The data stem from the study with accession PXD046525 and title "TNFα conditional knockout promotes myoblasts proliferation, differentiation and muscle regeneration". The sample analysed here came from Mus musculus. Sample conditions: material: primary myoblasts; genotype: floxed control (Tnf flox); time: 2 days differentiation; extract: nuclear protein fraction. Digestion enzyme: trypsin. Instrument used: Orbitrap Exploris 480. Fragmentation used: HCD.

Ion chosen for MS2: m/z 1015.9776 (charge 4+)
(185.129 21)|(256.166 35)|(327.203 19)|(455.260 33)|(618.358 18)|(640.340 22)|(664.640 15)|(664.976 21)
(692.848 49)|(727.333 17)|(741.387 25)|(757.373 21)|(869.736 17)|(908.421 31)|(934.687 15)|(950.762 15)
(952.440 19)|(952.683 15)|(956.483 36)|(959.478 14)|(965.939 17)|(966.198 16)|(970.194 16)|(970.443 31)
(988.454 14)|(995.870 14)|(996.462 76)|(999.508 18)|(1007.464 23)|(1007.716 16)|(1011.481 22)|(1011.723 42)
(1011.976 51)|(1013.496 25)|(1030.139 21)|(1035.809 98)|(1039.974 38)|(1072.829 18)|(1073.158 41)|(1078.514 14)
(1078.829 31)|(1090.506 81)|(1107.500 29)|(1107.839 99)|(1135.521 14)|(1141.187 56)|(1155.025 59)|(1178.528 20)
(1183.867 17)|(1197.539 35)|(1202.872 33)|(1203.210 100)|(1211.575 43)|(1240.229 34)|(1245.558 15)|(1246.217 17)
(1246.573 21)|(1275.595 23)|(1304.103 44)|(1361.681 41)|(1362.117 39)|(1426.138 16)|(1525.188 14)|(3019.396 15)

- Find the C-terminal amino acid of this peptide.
  R (arginine).

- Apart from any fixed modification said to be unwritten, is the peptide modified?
  Nope.

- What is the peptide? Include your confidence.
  {"LAAAQGQTSQGPTQDGGALETSPHEDEPRGDEPDVASVSR": "confident"}

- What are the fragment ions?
  1203.210 is y_35+++ M+1 | 1107.839 is y_32+++ M+1 | 1035.809 is y_30+++ | 1090.506 is y_20++ | 996.462 is y_18++ | 1155.025 is y_21++ | 1141.187 is y_33+++ | 1011.976 is parent-NH3++++ M+1 | 692.848 is y_13++ | 1304.103 is y_25++ | 1211.575 is y_22++ | 1011.723 is parent-NH3++++ | 1039.974 is y_19++ | 956.483 is b_10 | 256.166 is b_3 | 1202.872 is y_35+++ | 455.260 is b_5 | 1107.500 is y_32+++ | 1013.496 is b_11 | 741.387 is b_8 | 1275.595 is y_24++ | 1011.481 is parent-H2O++++ | 640.340 is b_7 | 757.373 is y_14++ | 185.129 is b_2 | 664.976 is y_18+++ M+1 | 327.203 is b_4 | 618.358 is y_6 | 727.333 is y_20+++ | 869.736 is y_25+++ | 1183.867 is y_34+++ | 950.762 is y_27+++ | 664.640 is y_18+++ | 1245.558 is y_36+++ | 959.478 is y_9

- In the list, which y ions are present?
  y6, y9, y13, y14, y18, y19, y20, y21, y22, y24, y25, y27, y30, y32, y33, y34, y35 and y36.

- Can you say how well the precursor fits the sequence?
  Referenced to the computed m/z of 1015.9733, the error is +4.2 ppm.

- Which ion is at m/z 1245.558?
  m/z 1245.558 is due to y_36+++, that is, the last 36 residues (QGQTSQGPTQDGGALETSPHEDEPRGDEPDVASVSR), charge 3+.